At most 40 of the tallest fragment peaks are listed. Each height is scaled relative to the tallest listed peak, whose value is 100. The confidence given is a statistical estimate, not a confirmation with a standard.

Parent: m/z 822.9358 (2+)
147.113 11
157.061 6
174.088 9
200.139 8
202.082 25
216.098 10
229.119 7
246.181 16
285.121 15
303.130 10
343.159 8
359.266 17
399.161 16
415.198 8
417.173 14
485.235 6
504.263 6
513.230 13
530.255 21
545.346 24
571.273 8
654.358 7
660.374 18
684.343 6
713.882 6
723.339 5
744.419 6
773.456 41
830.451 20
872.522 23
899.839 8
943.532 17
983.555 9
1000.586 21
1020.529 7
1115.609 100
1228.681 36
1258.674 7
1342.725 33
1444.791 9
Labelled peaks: 147.11 [y1+ +K]; 246.18 [y2+ +V]; 359.27 [y3+ +L]; 545.35 [y4+ +W]; 660.37 [y5+ +D]; 773.46 [y6+ +I]; 872.52 [y7+ +V]; 1000.59 [y8+ +Q]; 1115.61 [y9+ +D]; 1228.68 [y10+ +I]; 1342.73 [y11+ +N]; 202.08 [b2+ +NS]; 303.13 [b3+ +T]; 417.17 [b4+ +N]; 530.26 [b5+ +I]; 983.56 [y8-NH3+]; 713.88 [y12-NH3++]; 285.12 [b3-H2O+]; 399.16 [b4-H2O+]; 513.23 [b5-NH3+]; 174.09 [a2+]; 216.10 [int. TN]; 229.12 [int. ID]; 343.16 [int. NID]; 415.20 [int. IDW]
Match: NSTNIDQVIDWLVK
Confidence: almost certain
Modifications: none | Calculated monoisotopic mass: 1643.8519 Da | Precursor mass error: +3.1 ppm | Explained intensity: 80% | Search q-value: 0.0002 | Stretches of unproven order: N1-S2

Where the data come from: Taxon: Arabidopsis thaliana. The digestion used trypsin.